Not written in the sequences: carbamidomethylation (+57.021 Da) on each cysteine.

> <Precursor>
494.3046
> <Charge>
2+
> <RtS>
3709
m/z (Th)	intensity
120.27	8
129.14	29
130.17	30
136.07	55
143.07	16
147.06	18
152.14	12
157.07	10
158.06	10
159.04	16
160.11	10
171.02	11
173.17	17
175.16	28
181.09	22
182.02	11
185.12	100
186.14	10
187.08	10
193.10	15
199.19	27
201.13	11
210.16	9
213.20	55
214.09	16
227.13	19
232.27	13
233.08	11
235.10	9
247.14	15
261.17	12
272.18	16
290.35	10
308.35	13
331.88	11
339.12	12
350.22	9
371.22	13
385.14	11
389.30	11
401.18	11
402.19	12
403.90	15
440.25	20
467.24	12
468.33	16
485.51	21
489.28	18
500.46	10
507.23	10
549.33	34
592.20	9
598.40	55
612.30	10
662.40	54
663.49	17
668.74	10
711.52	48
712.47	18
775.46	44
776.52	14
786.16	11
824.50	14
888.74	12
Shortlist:
#1 VLILM[+15.9949]LNR, probability 0.99
PTMs: oxidation on M5; Precursor mass error: -0.0 ppm; Explained intensity: 34%; Bond coverage: 5 of 7; Order not fixed by the main ion series: V1-L2, L6-N7
Annotation: 175.16 is y1, 402.19 is y3, 549.33 is y4, 662.40 is y5, 331.88 is y5(2+), 775.46 is y6, 213.20 is b2, 272.18 is y2-NH3, 308.35 is b3-H2O, 185.12 is a2, 485.51 is p-H2O(2+), 663.49 is y5+i, 776.52 is y6+i

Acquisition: Organism of origin: Mycolicibacterium smegmatis. Sample conditions: material: whole cells; medium: Middlebrook 7H9; time: mid-exponential phase (OD600 0.8); genotype: nagA deletion mutant. For digestion, trypsin was used. The mass spectrometer was Orbitrap Fusion. The fragment scans are low resolution (about ±0.5 m/z).